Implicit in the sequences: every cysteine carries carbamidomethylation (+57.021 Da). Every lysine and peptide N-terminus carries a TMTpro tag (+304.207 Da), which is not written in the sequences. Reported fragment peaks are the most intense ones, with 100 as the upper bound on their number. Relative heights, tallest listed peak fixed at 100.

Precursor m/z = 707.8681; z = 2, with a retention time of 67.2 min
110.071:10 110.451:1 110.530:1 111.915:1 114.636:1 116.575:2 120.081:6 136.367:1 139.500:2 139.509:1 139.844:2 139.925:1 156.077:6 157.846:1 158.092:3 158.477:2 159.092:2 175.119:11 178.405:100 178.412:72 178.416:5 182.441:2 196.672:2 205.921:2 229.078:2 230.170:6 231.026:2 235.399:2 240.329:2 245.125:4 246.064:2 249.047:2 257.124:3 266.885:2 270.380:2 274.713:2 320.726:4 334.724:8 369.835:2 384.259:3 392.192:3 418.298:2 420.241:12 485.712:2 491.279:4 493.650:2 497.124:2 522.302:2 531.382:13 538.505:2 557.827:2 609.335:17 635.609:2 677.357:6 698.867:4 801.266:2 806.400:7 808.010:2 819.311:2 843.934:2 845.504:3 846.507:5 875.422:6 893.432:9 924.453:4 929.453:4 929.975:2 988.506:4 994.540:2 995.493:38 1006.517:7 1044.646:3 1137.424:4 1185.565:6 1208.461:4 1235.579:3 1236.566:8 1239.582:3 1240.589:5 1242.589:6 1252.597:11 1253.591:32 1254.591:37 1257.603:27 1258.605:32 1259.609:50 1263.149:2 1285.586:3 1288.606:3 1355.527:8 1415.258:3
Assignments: 175.12 [y1 +R]; 522.30 [y4 +LFS]; 609.34 [y5 +S]; 924.45 [y7 +WE]; 995.49 [y8 +A]; 420.24 [b1 +D]; 491.28 [b2 +A]; 677.36 [b3 +W]; 806.40 [b4 +E]; 893.43 [b5 +S]; 1006.52 [b6 +L]; 158.09 [y1-NH3]; 245.13 [y2-NH3]; 392.19 [y3-NH3]; 875.42 [b5-H2O]; 988.51 [b6-H2O]; 698.87 [precursor-H2O++]; 120.08 [imm. F]; 159.09 [imm. W]
Assignment: DAWESLFSR 0.99
Modified residues: only the fixed ones; Monoisotopic mass: 1413.7213 Da; Precursor error: +0.2 ppm; Matched intensity: 21%; From protein: Fatty acid synthase (FASN, P49327); Location: 1375-1383; Protein's organism: Homo sapiens; Measured neutral mass: 1413.722 Da; Specificity: one end was not made by the enzyme; Order not shown by the fragments: F7-S8

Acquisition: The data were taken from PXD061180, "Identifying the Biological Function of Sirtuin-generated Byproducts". The specimen is from Homo sapiens. Experimental condition: strain: HCT116; material: cell lysate; extract: soluble fraction after 48-58 °C heat gradient; multiplexed treatments: water control, O-acetyl-ADP-ribose, ADP-ribose, nicotinamide, NAD, AMP (1 mM each). Enzyme used for proteolysis: trypsin. Instrument: Orbitrap Fusion Lumos; fragmentation: HCD.